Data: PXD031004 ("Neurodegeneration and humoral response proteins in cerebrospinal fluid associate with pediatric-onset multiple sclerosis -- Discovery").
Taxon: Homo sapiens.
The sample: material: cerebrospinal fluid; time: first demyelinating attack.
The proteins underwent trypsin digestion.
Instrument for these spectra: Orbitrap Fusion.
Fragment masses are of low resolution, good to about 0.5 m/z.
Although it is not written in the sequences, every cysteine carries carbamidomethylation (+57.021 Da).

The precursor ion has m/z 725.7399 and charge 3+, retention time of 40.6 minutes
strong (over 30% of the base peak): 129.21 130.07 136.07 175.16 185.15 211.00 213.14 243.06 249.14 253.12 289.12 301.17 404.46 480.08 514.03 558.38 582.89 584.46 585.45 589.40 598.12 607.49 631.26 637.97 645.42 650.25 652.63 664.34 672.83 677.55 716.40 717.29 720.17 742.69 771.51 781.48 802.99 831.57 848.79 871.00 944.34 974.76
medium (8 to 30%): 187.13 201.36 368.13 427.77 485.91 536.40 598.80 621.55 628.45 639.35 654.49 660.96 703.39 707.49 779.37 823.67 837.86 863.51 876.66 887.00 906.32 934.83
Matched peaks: y1 +R 175.16; y2 +N 289.12; y3 +D 404.46; y5 +LK 645.42; y14(2+) 848.79; y15(2+) +D 906.32; y16(2+) +H 974.76; y16(3+) 650.25; b15(2+) 887.00; b16(2+) +D 944.34; y5-NH3 628.45; y11(2+) or b12(2+) 672.83; y6 or b7 831.57; precursor-H2O(3+) 720.17
Possible identities: {"VKHDHTLSLTVLWLKDNR": 0.99}
PTMs: none | Cleavages seen: 7 of 17 | Source protein: Neuronal cell adhesion molecule (NRCAM, Q92823) | Organism: Homo sapiens | Stretches of unproven order: V1-K2, H5-W13, L14-K15